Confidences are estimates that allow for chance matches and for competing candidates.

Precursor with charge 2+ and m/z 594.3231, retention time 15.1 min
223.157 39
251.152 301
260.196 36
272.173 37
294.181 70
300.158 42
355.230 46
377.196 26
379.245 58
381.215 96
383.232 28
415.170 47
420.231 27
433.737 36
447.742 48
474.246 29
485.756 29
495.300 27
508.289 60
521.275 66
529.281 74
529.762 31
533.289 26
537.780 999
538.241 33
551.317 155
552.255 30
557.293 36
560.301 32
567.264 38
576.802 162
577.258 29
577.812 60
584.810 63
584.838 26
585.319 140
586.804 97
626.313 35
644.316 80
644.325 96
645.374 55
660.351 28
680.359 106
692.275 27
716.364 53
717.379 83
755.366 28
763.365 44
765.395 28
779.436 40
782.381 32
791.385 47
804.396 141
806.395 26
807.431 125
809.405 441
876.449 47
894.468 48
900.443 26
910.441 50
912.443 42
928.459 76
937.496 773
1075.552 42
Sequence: LHKEEGLSFK, probability 0.99
Mods: none
Molecular formula: C54H86N14O16
Theoretical neutral mass: 1186.6346 Da
Error: -2.5 ppm
Bonds covered: 8 of 9
Neutral mass: 1186.632 Da
Fragment matches: 223.157 (a2) | 251.152 (b2) | 294.181 (y2) | 300.158 (int(EGL)) | 379.245 (b3) | 381.215 (y3) | 447.742 (b8^2) | 508.289 (b4) | 521.275 (b9^2) | 537.780 (y9^2) | 551.317 (y5) | 585.319 (precursor-H2O^2) | 680.359 (y6) | 779.436 (a7) | 791.385 (y7-H2O) | 807.431 (b7) | 809.405 (y7) | 876.449 (b8-H2O) | 894.468 (b8) | 937.496 (y8)

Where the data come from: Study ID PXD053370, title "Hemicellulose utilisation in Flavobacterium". Species of origin: Flavobacterium sp. F52. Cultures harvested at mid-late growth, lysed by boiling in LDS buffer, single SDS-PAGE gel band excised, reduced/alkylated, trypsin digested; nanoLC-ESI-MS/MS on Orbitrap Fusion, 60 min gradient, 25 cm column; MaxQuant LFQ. Recorded for this sample: material: whole cells; medium: minimal A medium with glucose. Protease used: trypsin. Run on Orbitrap Fusion.